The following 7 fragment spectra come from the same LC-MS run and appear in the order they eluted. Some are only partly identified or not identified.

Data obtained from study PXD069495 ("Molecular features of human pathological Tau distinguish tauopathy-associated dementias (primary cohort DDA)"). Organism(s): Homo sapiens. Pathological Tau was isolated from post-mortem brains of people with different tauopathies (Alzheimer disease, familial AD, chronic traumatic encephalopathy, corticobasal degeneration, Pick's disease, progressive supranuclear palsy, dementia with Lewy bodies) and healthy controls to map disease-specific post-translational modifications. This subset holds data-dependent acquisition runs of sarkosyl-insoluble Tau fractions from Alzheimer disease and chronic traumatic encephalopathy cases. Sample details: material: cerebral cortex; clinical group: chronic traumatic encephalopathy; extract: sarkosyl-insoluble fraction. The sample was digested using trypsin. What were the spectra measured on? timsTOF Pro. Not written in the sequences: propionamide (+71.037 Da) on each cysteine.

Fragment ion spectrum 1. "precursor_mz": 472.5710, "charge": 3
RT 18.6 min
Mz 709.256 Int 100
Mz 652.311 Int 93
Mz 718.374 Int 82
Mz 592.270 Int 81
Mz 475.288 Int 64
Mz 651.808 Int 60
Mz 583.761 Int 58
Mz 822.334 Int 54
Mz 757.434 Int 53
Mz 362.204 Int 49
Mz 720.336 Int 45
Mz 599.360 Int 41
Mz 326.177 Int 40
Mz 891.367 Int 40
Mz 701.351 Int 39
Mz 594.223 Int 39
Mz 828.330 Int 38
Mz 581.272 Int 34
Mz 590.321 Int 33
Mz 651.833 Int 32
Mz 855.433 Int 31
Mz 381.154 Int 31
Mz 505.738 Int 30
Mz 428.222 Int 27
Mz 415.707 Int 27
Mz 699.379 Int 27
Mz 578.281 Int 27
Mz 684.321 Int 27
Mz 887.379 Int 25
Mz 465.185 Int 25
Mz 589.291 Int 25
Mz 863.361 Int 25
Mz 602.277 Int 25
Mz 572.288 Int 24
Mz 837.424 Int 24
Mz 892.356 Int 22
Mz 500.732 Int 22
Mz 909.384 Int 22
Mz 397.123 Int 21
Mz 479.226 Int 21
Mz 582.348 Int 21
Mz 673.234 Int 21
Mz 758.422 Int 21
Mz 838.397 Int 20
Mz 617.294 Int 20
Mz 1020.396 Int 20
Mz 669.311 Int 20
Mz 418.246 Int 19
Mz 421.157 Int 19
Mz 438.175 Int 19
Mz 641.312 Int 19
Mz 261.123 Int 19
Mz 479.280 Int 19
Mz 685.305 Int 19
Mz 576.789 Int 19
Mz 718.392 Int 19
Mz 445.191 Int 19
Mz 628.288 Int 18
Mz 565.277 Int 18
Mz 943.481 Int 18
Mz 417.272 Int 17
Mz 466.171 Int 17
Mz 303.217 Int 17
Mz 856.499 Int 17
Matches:
* IFSGS[Dehydrated]SHQDLSQK (speculative, 30%)
* IFSGSS[Dehydrated]HQDLSQK (speculative, 30%)
* IFS[Dehydrated]GSSHQDLSQK (speculative, 30%)
The peaks do not settle the modification site.
Observed mass: 1414.691 Da
Ion assignments (top candidate):
| m/z | ion |
|---|---|
| 362.204 | y3 |
| 381.154 | int. HQD |
| 428.222 | y7++ |
| 475.288 | y4 |
| 590.321 | y5 |
| 651.808 | y12++ |
| 652.311 | y12++ M+1 |
| 701.351 | y6-NH3 |
| 718.374 | y6 |
| 837.424 | y7-H2O |
| 855.433 | y7 |

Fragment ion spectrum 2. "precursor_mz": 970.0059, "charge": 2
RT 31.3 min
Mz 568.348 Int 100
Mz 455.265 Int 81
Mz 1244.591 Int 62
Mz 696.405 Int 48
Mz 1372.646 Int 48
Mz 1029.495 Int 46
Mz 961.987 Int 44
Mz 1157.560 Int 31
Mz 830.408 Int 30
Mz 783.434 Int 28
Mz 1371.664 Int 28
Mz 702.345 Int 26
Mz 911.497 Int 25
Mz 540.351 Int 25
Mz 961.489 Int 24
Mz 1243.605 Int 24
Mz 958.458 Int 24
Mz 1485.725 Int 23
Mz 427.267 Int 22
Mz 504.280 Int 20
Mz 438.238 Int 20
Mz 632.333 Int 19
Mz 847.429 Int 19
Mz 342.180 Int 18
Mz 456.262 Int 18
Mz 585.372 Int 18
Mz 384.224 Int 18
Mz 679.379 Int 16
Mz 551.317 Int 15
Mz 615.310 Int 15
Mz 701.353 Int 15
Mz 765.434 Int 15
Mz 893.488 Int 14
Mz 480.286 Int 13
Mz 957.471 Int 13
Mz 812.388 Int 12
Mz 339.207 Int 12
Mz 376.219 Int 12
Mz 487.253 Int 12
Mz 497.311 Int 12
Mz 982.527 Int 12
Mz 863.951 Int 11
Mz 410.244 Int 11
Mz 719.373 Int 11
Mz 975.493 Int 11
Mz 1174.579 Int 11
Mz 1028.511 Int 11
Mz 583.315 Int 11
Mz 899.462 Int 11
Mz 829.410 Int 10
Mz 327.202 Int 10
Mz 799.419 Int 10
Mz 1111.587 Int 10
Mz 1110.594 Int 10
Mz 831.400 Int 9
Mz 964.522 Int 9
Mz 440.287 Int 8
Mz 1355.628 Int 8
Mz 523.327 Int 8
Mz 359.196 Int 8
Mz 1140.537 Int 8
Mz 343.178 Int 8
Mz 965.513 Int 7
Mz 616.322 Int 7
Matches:
* AAAQLLQSQAQQS[Dehydrated]GAQQTK (tentative, 45%)
* AAAQLLQS[Dehydrated]QAQQSGAQQTK (tentative, 40%)
The peaks do not settle the modification site.
Observed mass: 1937.997 Da
Ion assignments (top candidate):
| m/z | ion |
|---|---|
| 342.180 | b4 |
| 359.196 | y3-NH3 |
| 376.219 | y3 |
| 384.224 | int. AAQL |
| 427.267 | a5 |
| 438.238 | b5-NH3 |
| 455.265 | b5 |
| 487.253 | y4-NH3 |
| 504.280 | y4 |
| 540.351 | a6 |
| 551.317 | b6-NH3 |
| 568.348 | b6 |
| 615.310 | y6-NH3 |
| 632.333 | y6 |
| 679.379 | b7-NH3 |
| 696.405 | b7 |
| 701.353 | y7 |
| 765.434 | b8-H2O |
| 783.434 | b8 |
| 799.419 | y15++ |
| 812.388 | y8-NH3 |
| 829.410 | y8 |
| 893.488 | b9-H2O |
| 911.497 | b9 |
| 957.471 | y9 |
| 961.489 | prec-NH3++ |
| 961.987 | prec-NH3++ M+1 |
| 964.522 | b10-H2O |
| 965.513 | b10-NH3 |
| 982.527 | b10 |
| 1028.511 | y10 |
| 1110.594 | b11 |
| 1243.605 | y12 |
| 1371.664 | y13 |

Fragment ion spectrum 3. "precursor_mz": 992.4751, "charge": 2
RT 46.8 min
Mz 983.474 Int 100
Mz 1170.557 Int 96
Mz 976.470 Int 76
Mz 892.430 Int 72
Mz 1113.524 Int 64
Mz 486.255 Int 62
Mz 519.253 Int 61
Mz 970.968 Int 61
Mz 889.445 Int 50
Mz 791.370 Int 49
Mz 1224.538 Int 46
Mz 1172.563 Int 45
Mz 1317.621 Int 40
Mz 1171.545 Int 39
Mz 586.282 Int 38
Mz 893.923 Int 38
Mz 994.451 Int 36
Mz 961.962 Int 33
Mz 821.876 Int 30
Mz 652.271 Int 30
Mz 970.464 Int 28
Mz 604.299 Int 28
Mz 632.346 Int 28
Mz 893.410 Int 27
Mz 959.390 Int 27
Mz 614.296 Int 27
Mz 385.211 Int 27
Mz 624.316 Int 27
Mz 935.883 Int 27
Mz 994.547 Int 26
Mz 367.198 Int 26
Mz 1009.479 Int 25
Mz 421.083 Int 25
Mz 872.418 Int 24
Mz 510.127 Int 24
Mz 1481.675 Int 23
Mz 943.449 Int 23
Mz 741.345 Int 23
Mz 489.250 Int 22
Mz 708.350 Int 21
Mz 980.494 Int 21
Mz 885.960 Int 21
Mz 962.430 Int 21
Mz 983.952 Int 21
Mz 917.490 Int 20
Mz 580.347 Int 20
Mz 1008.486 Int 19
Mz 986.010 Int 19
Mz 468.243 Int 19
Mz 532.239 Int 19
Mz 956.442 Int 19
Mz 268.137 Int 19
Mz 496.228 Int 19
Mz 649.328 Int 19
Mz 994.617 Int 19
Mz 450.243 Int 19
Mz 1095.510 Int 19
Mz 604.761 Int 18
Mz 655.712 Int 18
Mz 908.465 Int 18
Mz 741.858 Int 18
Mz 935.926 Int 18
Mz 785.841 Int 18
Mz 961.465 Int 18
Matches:
* TVTTTYFGHSEQISQER (firm, 99%)
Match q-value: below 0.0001
Observed mass: 1982.936 Da
Peptide ends: one end was not made by the enzyme
Ion assignments:
| m/z | ion |
|---|---|
| 385.211 | b4-H2O |
| 486.255 | b5-H2O |
| 519.253 | y4 |
| 632.346 | y5 |
| 649.328 | b6-H2O |
| 791.370 | y13++ |
| 872.418 | y7-NH3 |
| 889.445 | y7 |
| 892.430 | y15++ |
| 976.470 | y8 |
| 983.474 | prec-H2O++ |
| 983.952 | prec-NH3++ |
| 1008.486 | b9 |
| 1095.510 | b10 |
| 1113.524 | y9 |
| 1170.557 | y10 |
| 1224.538 | b11 |
| 1317.621 | y11 |

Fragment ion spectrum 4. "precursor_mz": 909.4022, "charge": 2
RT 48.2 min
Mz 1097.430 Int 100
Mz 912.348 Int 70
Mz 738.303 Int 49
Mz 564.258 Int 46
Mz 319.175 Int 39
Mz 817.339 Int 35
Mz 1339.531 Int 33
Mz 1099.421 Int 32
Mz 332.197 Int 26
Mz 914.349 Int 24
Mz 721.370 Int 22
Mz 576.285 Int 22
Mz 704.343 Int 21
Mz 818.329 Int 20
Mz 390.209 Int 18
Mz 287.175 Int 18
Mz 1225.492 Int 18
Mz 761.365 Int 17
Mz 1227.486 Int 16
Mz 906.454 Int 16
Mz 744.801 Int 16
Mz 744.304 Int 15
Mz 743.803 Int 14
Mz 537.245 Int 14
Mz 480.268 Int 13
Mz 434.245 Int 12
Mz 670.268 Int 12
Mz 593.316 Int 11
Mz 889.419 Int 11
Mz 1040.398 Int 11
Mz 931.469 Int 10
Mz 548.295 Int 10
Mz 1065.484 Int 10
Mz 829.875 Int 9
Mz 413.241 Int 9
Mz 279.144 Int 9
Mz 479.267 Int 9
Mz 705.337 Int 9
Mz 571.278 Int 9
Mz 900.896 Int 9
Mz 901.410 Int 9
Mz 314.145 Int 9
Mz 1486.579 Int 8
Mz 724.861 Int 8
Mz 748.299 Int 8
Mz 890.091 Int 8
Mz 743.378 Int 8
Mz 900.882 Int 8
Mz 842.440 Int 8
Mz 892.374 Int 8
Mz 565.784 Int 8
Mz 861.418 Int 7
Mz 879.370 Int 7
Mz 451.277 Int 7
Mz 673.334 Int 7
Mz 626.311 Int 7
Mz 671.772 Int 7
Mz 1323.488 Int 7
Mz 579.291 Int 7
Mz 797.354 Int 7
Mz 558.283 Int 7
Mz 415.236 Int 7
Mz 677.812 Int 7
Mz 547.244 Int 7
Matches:
* ALFFNQGQCCCAGSR (firm, 99%)
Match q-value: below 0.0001
Observed mass: 1816.790 Da
Peptide ends: one end was not made by the enzyme
Ion assignments:
| m/z | ion |
|---|---|
| 314.145 | int. QGQ |
| 319.175 | y3 |
| 332.197 | b3 |
| 390.209 | y4 |
| 479.267 | b4 |
| 537.245 | int. FFNQ |
| 564.258 | y5 |
| 576.285 | b5-NH3 |
| 593.316 | b5 |
| 670.268 | y11++ |
| 704.343 | b6-NH3 |
| 721.370 | b6 |
| 738.303 | y6 |
| 743.803 | y12++ |
| 744.304 | y12++ M+1 |
| 744.801 | y12++ M+2 |
| 761.365 | b7-NH3 |
| 817.339 | y13++ |
| 889.419 | b8-NH3 |
| 900.882 | prec-NH3++ |
| 906.454 | b8 |
| 912.348 | y7 |
| 1040.398 | y8 |
| 1097.430 | y9 |
| 1225.492 | y10 |
| 1339.531 | y11 |

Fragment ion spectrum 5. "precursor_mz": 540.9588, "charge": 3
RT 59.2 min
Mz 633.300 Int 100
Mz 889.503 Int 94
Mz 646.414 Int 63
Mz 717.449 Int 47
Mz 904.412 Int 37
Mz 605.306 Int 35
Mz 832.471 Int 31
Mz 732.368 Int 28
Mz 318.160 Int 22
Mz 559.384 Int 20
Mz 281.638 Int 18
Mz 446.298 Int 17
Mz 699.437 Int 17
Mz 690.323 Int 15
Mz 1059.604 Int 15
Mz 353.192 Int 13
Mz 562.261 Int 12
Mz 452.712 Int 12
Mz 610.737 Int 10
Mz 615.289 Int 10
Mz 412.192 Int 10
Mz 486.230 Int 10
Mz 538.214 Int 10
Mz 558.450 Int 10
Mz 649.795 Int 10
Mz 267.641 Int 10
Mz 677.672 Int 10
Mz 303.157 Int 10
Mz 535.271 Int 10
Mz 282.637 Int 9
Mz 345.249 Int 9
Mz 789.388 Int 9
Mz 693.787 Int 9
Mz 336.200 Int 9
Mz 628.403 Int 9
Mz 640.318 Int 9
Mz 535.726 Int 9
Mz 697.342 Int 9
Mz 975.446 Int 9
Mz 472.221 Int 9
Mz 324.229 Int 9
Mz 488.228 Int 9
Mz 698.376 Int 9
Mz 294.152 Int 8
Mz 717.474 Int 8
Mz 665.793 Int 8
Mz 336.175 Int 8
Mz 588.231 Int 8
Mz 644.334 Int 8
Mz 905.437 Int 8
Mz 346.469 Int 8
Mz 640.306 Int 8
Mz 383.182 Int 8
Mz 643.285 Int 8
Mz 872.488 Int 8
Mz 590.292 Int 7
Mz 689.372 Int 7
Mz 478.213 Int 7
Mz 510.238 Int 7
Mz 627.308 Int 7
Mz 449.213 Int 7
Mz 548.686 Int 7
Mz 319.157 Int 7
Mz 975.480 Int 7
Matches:
* PTHPEAVGDASLTVVK (firm, 99%)
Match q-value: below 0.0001
Observed mass: 1619.855 Da
Peptide ends: one end was not made by the enzyme
Ion assignments:
| m/z | ion |
|---|---|
| 281.638 | b5++ |
| 318.160 | b3-H2O |
| 345.249 | y3 |
| 446.298 | y4 |
| 452.712 | b9++ |
| 488.228 | b10++ |
| 559.384 | y5 |
| 562.261 | b5 |
| 605.306 | a6 |
| 615.289 | b6-H2O |
| 628.403 | y6-H2O |
| 633.300 | b6 |
| 646.414 | y6 |
| 699.437 | y7-H2O |
| 717.449 | y7 |
| 732.368 | b7 |
| 789.388 | b8 |
| 832.471 | y8 |
| 889.503 | y9 |
| 904.412 | b9 |
| 975.446 | b10 |
| 1059.604 | y11 |

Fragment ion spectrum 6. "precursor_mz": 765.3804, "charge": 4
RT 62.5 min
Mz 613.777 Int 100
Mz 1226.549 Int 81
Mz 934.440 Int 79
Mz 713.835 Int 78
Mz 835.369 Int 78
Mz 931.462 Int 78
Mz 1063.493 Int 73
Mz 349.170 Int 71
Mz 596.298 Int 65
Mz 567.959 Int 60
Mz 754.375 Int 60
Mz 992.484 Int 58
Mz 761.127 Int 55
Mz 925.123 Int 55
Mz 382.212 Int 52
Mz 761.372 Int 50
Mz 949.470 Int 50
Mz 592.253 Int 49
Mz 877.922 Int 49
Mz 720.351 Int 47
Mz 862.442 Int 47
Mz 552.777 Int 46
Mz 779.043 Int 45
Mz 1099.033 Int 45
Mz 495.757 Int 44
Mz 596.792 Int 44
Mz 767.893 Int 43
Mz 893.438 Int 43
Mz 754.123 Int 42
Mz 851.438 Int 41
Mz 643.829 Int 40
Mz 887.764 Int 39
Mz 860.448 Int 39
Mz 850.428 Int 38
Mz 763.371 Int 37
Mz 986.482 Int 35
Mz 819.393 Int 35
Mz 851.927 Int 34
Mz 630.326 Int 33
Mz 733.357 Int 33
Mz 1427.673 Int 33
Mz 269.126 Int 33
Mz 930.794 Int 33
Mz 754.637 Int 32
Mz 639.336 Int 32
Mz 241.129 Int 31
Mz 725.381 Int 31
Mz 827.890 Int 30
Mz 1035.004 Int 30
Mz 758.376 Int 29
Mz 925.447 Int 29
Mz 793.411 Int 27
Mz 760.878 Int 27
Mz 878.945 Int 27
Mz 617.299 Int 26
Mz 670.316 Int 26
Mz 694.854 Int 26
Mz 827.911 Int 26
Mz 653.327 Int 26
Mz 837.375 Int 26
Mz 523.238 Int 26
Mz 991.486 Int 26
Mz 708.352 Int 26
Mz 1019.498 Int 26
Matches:
* NT[Dehydrated]ALETLHQNSITQVSIYEVDKQDCR (tentative, 55%)
* NTALET[Dehydrated]LHQNSITQVSIYEVDKQDCR (speculative, 20%)
* NTALE[Dehydrated]TLHQNSITQVSIYEVDKQDCR (speculative, 10%)
The peaks do not settle the modification site.
Observed mass: 3057.492 Da
Ion assignments (top candidate):
| m/z | ion |
|---|---|
| 241.129 | a3 |
| 269.126 | b3 |
| 349.170 | y2 |
| 382.212 | b4 |
| 495.757 | b9++ |
| 523.238 | y8-H2O++ |
| 552.777 | b10++ |
| 592.253 | y4 |
| 596.298 | b11++ |
| 613.777 | y9++ |
| 643.829 | b12-H2O++ |
| 670.316 | y10++ |
| 694.854 | b13-NH3++ |
| 708.352 | b7-NH3 |
| 713.835 | y11++ |
| 720.351 | y5 |
| 725.381 | b7 |
| 754.375 | y12-H2O++ |
| 758.376 | b14-H2O++ |
| 760.878 | prec-H2O++++ |
| 761.127 | prec-NH3++++ |
| 761.372 | prec-NH3++++ M+1 |
| 763.371 | y12++ |
| 835.369 | y6 |
| 851.438 | b16-H2O++ |
| 851.927 | b16-NH3++ |
| 860.448 | b16++ |
| 862.442 | b8 |
| 877.922 | y14++ |
| 925.447 | y15-H2O++ |
| 930.794 | y23+++ |
| 934.440 | y7 |
| 1035.004 | y17++ |
| 1063.493 | y8 |
| 1099.033 | y18++ |
| 1226.549 | y9 |

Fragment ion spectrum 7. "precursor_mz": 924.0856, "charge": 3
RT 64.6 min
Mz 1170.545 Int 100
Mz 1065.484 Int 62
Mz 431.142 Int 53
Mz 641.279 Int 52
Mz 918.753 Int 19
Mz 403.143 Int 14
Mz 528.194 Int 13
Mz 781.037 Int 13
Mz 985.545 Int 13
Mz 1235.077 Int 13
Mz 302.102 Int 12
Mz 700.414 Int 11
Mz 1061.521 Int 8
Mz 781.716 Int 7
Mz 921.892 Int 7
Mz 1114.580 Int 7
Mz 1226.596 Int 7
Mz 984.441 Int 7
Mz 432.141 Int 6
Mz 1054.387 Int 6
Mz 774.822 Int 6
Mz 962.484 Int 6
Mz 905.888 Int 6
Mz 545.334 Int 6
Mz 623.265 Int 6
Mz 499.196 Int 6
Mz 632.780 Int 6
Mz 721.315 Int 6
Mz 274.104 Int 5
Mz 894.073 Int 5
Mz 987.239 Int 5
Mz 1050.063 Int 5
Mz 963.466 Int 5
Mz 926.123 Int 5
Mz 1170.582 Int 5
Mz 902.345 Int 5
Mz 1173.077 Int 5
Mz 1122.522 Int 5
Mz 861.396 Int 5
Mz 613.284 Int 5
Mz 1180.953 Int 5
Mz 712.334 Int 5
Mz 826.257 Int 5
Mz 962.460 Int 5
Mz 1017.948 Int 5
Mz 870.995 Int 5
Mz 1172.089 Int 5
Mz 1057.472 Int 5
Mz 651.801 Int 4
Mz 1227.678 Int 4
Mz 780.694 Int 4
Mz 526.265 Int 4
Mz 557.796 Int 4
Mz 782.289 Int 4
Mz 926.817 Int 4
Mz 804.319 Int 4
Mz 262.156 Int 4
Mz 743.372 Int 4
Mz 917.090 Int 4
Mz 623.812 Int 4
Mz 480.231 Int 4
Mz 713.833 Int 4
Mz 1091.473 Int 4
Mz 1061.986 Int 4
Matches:
* N[Deamidated]GEEPLPSEEEHCSVVEVTEEEVK (good, 85%)
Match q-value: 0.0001
Observed mass: 2769.235 Da
Ion assignments:
| m/z | ion |
|---|---|
| 274.104 | a3 |
| 302.102 | b3 |
| 431.142 | b4 |
| 528.194 | b5 |
| 613.284 | a6 |
| 623.265 | b6-H2O |
| 641.279 | b6 |
| 721.315 | b7-NH3 |
| 962.460 | y8 |
| 963.466 | y8 M+1 |
| 1061.521 | y9 |
| 1065.484 | y18++ |
| 1170.545 | y20++ |
| 1235.077 | y21++ |